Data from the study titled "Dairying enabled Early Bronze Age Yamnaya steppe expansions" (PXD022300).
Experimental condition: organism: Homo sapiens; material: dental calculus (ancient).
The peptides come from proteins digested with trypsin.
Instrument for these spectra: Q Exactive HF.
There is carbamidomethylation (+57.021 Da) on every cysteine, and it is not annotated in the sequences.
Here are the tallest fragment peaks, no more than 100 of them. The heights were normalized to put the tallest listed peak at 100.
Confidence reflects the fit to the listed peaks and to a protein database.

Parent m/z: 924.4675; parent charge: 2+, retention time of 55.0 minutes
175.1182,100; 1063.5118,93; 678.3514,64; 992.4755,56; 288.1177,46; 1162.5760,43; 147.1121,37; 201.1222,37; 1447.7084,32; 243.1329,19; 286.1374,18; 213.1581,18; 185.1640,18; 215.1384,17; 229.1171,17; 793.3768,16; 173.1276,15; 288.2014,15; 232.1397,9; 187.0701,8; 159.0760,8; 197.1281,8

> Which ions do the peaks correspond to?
[(159.0760, "b2"), (175.1182, "y1"), (185.1640, "LV-CO internal"), (187.0701, "GE internal"), (201.1222, "ID-CO internal"), (213.1581, "LV internal"), (215.1384, "EI-CO internal"), (229.1171, "ID internal"), (232.1397, "y2"), (243.1329, "EI internal"), (286.1374, "IDG internal"), (288.1177, "b3"), (678.3514, "y6"), (793.3768, "y7"), (992.4755, "y10"), (1063.5118, "y11"), (1162.5760, "y12"), (1447.7084, "y15")]

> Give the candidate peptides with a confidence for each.
TGEIDGLVAGAADFEAVGR (prob. 90%)